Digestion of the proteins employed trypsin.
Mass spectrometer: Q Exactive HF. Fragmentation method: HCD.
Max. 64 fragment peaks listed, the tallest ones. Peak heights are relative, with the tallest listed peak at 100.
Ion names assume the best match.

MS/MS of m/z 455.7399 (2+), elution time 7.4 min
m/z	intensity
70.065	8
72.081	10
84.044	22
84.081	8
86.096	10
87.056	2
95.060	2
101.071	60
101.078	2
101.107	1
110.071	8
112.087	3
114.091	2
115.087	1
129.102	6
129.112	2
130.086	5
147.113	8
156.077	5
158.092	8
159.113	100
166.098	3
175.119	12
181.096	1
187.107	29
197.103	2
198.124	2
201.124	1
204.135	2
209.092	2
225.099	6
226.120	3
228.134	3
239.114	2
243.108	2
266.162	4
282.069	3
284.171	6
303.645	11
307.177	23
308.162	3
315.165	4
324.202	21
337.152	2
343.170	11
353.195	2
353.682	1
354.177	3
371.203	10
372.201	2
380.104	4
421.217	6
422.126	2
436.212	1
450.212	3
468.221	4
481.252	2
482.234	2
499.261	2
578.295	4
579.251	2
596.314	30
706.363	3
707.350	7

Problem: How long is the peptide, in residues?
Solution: Length: 8 residues.

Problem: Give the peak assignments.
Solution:
147.113 → y1 +K
284.171 → y2 +H
371.203 → y3 +S
499.261 → y4 +Q
596.314 → y5 +P
187.107 → b2 +SV
315.165 → b3 +Q
129.102 → y1-18
130.086 → y1-17
266.162 → y2-18
353.195 → y3-18
354.177 → y3-17
481.252 → y4-18
482.234 → y4-17
706.363 → y6-18
707.350 → y6-17
353.682 → y6-18^2
159.113 → a2
197.103 → internal SH-28
198.124 → internal QP-28
225.099 → internal SH
226.120 → internal QP
228.134 → internal VQ
450.212 → internal PQSH
70.065 → immonium P
72.081 → immonium V
84.044 → immonium Q-17
84.081 → immonium K-17
101.071 → immonium Q
101.107 → immonium K
110.071 → immonium H

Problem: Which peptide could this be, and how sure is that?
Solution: SVQPQSHK (confident, 99%)

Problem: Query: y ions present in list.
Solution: y1, y2, y3, y4 and y5.